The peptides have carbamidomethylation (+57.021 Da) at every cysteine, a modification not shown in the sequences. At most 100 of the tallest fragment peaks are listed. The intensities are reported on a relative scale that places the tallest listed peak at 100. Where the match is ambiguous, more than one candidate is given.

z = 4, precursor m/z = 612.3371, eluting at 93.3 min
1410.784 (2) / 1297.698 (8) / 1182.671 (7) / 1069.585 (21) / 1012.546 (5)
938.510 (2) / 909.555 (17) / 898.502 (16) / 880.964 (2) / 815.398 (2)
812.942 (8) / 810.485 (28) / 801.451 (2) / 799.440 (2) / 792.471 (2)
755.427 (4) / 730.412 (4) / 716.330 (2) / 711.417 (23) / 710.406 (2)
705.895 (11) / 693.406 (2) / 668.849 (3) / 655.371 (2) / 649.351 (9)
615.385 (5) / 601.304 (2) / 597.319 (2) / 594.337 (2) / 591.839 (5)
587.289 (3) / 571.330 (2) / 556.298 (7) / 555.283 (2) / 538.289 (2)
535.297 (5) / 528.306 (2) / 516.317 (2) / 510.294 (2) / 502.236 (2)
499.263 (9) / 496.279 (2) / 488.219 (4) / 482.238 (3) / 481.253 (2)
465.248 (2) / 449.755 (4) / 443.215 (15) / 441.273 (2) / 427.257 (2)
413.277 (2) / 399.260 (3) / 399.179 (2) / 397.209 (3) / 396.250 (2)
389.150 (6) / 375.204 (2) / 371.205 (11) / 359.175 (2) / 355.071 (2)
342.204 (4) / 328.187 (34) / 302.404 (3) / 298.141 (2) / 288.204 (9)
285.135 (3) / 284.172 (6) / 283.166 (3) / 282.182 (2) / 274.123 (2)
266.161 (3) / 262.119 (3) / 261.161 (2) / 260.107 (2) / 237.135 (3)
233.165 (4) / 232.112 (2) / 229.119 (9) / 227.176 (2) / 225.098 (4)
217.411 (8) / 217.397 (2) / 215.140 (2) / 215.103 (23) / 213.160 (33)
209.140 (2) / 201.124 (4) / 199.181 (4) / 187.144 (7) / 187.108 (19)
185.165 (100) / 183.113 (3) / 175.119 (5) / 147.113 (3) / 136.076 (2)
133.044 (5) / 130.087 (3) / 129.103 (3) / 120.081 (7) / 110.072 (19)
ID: VLIFNVHVIDFHNPADVVEIR, firm
Formula: C114H176N30O30 | Theoretical neutral mass: 2445.3169 Da | Protein match: Peptidyl-prolyl cis-trans isomerase FKBP10 (FKBP10, Q96AY3) | Residues whose order the peaks leave open: V1-L2, I3-V6, H7-H12, V18-E19
Fragment assignments:
ion	m/z
a2	185.17
int(VID)	328.19
b2	213.16
immonium H	110.07
y8	898.50
int(DVVE)	443.22
y2	288.20
immonium F	120.08
y1	175.12
y5	615.39
y9	1012.55
y6	730.41
int(VEI)	342.20
y8²⁺	449.76
y15²⁺	880.96
int(VVEI)	441.27
int(IFN)	375.20
y7	801.45
int(FHN)	399.18
int(HVID)	465.25
y4	516.32

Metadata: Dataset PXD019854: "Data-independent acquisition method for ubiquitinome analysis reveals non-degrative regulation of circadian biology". Taxon: Homo sapiens. Sample conditions: strain: U2OS; material: cells; treatment: MG132 (proteasome inhibitor); dose: 10 µM; time: 4 h; medium: DMEM with 10% fetal bovine serum; extract: diGly (K-ε-GG) antibody enrichment; fraction: pool P2. Digestion protease: trypsin. MS instrument: Q Exactive | fragmentation: HCD.